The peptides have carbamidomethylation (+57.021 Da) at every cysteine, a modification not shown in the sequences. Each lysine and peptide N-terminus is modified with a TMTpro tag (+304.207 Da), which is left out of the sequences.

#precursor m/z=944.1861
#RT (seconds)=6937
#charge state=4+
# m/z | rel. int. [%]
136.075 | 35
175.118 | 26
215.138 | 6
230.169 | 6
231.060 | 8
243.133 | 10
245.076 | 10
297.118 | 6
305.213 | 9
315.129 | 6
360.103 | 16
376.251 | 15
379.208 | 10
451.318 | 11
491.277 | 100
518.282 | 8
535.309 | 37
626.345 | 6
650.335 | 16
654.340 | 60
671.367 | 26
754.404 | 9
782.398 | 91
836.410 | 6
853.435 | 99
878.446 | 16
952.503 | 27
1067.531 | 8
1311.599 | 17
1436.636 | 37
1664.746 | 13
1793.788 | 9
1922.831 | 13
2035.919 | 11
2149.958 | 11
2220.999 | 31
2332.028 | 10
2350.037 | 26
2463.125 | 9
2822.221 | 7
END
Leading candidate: ADYQAVDDEIEANIEEIDANEEDIDDGFRR
Estimated probability: 0.99
Mods: only the fixed ones
Calculated mass: 3772.7149 Da
Cleavages seen: 20 of 29
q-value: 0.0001
Precursor neutral mass: 3772.715 Da
Peaks accounted for: 136.08 [immonium Y]; 175.12 [y1]; 215.14 [int EI-CO]; 231.06 [int DD]; 243.13 [int EI]; 245.08 [int DE]; 297.12 [int EAN-H2O]; 305.21 [cleaved tag]; 315.13 [int EAN]; 360.10 [int DDE]; 376.25 [b1]; 491.28 [b2]; 518.28 [y4-NH3]; 535.31 [y4]; 626.35 [a3]; 650.34 [y5]; 654.34 [b3]; 754.40 [a4]; 782.40 [b4]; 836.41 [b5-NH3]; 853.44 [b5]; 878.45 [y7]; 952.50 [b6]; 1067.53 [b7]; 1311.60 [b9]; 1436.64 [y12]; 1664.75 [y14]; 1793.79 [y15]; 1922.83 [y16]; 2035.92 [y17]; 2149.96 [y18]; 2221.00 [y19]; 2332.03 [y20-H2O]; 2350.04 [y20]; 2463.13 [y21]; 2822.22 [y24]

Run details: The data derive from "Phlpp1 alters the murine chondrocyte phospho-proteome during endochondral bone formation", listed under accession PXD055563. In terms of species, the sample is from Mus musculus. Experimental condition: material: chondrocytes; extract: total protein (unenriched); fraction: 11. The sample was digested using trypsin. MS/MS acquired on Orbitrap Fusion Lumos.